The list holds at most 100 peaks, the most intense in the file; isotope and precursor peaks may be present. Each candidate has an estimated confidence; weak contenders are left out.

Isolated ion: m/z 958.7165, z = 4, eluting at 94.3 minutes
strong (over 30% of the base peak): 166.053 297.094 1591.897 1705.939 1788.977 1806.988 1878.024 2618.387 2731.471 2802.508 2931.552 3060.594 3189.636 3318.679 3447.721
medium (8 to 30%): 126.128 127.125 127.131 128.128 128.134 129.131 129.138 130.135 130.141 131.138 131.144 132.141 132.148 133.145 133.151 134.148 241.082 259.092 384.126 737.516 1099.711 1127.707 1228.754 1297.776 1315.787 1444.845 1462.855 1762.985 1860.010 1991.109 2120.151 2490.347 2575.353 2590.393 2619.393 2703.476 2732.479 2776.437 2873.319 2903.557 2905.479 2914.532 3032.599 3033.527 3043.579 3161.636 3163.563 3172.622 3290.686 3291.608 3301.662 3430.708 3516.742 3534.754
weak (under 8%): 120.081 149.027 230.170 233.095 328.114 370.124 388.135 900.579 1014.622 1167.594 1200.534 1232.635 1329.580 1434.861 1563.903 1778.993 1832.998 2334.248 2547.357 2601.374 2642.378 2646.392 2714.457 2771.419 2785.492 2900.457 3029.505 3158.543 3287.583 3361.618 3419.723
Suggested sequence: (tmtpro)-K(tmtpro)YGGITSFENTAIEVDREIAEEEEESMM(ox) (95%); alternatively (tmtpro)-K(tmtpro)YGGITSFENTAIEVDREIAEEEEESM(ox)M (5%)
The site of the modification is ambiguous.
Elemental formula: C151[13C]14H261N35[15N]4O60S2
Explained intensity: 53%
Bond coverage: 18 of 27
Taxon: Rattus norvegicus
Neutral mass: 3830.837 Da
Ions assigned for the first candidate: 120.081 is immonium F, 126.128 is tag reporter, 127.125 is tag reporter, 127.131 is tag reporter, 128.128 is tag reporter, 128.134 is tag reporter, 129.131 is tag reporter, 129.138 is tag reporter, 130.135 is tag reporter, 130.141 is tag reporter, 131.138 is tag reporter, 131.144 is tag reporter, 132.141 is tag reporter, 132.148 is tag reporter, 133.145 is tag reporter, 133.151 is tag reporter, 134.148 is tag reporter, 166.053 is y1, 233.095 is y2-CH4SO, 241.082 is int. EE-H2O, 259.092 is int. EE, 297.094 is y2, 370.124 is int. EEE-H2O, 384.126 is y3, 388.135 is int. EEE, 737.516 is b1, 900.579 is b2, 1014.622 is b4, 1099.711 is a5, 1127.707 is b5, 1228.754 is b6, 1297.776 is b7-H2O, 1315.787 is b7, 1434.861 is a8, 1444.845 is b8-H2O, 1462.855 is b8, 1563.903 is a9, 1591.897 is b9, 1705.939 is b10, 1778.993 is a11, 1788.977 is b11-H2O, 1806.988 is b11, 1860.010 is b12-H2O, 1878.024 is b12, 1991.109 is b13, 2120.151 is b14, 2334.248 is b16, 2490.347 is b17, 2601.374 is b18-H2O, 2714.457 is b19-H2O, 2785.492 is b20-H2O, 2914.532 is b21-H2O, 3043.579 is b22-H2O, 3172.622 is b23-H2O, 3301.662 is b24-H2O, 3430.708 is b25-H2O

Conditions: Sample source (organism): Rattus norvegicus. The sample: material: hippocampus; time: young adult (8 weeks old at start); tmt mix: ethanol gavage and water gavage rats; fraction: 21. The proteins underwent trypsin digestion. Note that the instrument was Q Exactive HF.